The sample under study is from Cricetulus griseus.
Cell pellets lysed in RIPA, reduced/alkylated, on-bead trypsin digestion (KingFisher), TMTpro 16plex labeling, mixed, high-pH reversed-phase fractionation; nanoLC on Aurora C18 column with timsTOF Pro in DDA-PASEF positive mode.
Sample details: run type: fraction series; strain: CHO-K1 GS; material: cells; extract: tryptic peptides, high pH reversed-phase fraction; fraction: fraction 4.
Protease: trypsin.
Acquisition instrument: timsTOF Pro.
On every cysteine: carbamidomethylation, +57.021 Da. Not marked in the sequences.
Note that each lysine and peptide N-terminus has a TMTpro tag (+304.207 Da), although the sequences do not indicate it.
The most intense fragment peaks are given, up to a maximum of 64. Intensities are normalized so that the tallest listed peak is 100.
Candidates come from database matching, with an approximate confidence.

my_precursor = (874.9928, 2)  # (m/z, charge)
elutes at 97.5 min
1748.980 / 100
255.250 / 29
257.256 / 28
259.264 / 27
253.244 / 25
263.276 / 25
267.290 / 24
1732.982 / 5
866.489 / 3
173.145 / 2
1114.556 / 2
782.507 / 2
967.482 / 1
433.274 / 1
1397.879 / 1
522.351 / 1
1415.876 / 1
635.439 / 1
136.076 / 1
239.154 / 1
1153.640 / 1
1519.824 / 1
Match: QYGNEAFLAK
Estimated confidence: 0.90
Modifications: only the fixed ones | Formula: C68[13C]14H127N15[15N]4O22 | Error: -2.5 ppm | Share of listed intensity explained: 40% | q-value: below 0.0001 | Observed mass: 1747.971 Da | Order taken from the database: G3-A6, A9-K10
Assigned peaks:
1748.980 / 100 parent
255.250 / 29 n/a
257.256 / 28 n/a
259.264 / 27 n/a
253.244 / 25 n/a
263.276 / 25 n/a
267.290 / 24 n/a
1732.982 / 5 n/a
866.489 / 3 parent-NH3 2+
173.145 / 2 n/a
1114.556 / 2 b7
782.507 / 2 y4
967.482 / 1 b6
433.274 / 1 b1
1397.879 / 1 n/a
522.351 / 1 y2
1415.876 / 1 n/a
635.439 / 1 y3
136.076 / 1 imm. Y
239.154 / 1 n/a
1153.640 / 1 y8
1519.824 / 1 n/a